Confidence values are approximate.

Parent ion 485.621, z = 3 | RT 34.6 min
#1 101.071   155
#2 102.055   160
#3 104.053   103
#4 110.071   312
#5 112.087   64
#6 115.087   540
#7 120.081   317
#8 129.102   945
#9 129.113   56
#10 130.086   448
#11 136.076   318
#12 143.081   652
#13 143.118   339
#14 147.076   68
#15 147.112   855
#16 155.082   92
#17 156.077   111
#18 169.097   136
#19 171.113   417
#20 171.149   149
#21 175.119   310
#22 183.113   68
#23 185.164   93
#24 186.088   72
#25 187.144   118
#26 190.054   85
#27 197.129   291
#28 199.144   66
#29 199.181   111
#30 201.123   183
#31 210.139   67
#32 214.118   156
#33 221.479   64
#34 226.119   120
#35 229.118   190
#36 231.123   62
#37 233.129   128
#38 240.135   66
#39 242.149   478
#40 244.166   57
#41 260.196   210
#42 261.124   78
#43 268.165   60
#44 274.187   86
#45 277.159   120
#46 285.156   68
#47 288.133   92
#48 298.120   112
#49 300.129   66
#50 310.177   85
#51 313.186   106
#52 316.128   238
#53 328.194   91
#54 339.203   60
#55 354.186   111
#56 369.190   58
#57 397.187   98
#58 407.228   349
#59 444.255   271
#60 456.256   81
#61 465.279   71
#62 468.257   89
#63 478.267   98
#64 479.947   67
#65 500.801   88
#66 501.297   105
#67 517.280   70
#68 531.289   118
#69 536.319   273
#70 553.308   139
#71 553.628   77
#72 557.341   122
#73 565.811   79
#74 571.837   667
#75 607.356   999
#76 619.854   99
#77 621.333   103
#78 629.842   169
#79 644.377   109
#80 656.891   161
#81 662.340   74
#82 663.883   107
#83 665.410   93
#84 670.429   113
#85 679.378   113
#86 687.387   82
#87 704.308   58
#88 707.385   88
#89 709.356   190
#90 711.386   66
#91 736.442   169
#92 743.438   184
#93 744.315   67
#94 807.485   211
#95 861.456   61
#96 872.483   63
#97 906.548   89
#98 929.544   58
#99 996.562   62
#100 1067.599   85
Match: KLRQELGICPAVK
Est. probability: 90%
Mods: none | Chemical formula: C64H115N19O17S | Monoisotopic mass: 1453.8439 Da | Matched intensity: 20% | Cleavages seen: 5 of 12 | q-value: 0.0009 | Taxon: Homo sapiens | Neutral mass: 1453.841 Da
Marked peaks: immonium Q (101.071); immonium E (102.055); immonium R-NH3 (112.087); y1-H2O (129.102); immonium R (129.113); y1-NH3 (130.086); y1 (147.112); b5++ (328.194); y9-H2O++ (456.256); p-NH3+++ (479.947); y5 (517.280); y12++ (663.883); y7 (687.387); b7-H2O (807.485)

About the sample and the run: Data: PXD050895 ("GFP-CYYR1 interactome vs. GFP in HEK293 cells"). Sample from Homo sapiens. Recorded for this sample: strain: HEK293; material: cell lysate; extract: GFP-Trap affinity pull-down. Enzyme: trypsin. Note that the data were acquired on Q Exactive HF-X with HCD fragmentation.